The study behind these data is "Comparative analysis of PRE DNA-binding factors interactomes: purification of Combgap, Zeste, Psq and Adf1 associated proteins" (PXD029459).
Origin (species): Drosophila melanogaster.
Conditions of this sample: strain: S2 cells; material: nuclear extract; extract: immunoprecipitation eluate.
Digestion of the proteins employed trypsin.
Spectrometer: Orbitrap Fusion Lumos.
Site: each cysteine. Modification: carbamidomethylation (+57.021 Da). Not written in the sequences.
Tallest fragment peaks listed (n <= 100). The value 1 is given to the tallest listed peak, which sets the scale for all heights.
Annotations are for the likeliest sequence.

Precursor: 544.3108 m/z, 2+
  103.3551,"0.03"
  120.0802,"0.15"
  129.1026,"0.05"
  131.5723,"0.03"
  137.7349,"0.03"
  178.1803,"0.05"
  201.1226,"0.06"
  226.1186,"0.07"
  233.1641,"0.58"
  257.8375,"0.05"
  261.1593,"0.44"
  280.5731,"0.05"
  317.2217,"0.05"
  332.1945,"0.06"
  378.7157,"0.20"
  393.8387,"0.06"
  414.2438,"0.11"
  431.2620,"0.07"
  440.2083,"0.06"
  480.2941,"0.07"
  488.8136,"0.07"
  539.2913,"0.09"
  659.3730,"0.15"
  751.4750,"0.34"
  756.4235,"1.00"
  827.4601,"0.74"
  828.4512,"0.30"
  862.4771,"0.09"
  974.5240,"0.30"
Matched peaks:
- 317.2217: y3
- 659.3730: y6
- 756.4235: y7
- 378.7157: y7(2+)
- 827.4601: y8
- 974.5240: y9
- 261.1593: b2
- 332.1945: b3
- 129.1026: y1-H2O
- 201.1226: y2-NH3
- 233.1641: a2
- 120.0802: immonium F
Interpretation: IFAPDNIVAK (almost certain)
Modifications: none
Theoretical neutral mass: 1086.6073 Da
Mass error: -0.3 ppm
Matched intensity: 70%
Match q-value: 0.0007
Source protein: Large ribosomal subunit protein eL20 (RpL18A, P41093)
Species: Drosophila melanogaster
Measured neutral mass: 1086.607 Da
Order not shown by the fragments: D5-I7, V8-K10